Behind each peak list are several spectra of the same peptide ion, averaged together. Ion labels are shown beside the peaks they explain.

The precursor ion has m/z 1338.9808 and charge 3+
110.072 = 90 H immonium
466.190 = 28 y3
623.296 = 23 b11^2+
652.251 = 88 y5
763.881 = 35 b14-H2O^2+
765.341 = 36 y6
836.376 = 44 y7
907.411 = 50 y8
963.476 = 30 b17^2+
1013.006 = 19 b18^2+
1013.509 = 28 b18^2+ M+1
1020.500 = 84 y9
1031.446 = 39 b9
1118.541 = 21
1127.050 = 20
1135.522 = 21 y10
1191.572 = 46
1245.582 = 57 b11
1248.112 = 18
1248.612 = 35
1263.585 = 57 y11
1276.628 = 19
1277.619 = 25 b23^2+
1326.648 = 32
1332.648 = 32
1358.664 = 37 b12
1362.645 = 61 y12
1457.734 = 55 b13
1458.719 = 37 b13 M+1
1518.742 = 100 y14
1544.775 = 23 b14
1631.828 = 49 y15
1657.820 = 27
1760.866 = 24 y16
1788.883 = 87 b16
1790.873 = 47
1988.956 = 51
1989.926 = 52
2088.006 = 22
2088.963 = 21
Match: ELEAAMRDDTILVSIMHVN[+0.9840]N[+0.9840]EIGVVQDIAAIGEMC[+57.0215]R
Certainty: confident, 99%
Elemental formula: C168H280N46O59S4
Calculated mass: 4013.9207 Da
From protein: Cysteine desulfurase IscS (iscS, P0A6B7)
Position in protein: 136-171
Taxon: Escherichia coli
Residues the ladder does not order: E1-D9, T10-I11, I15-M16, G32-E33, M34-R36

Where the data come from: The biological source of the sample is Escherichia coli. Fragment ions were generated by HCD.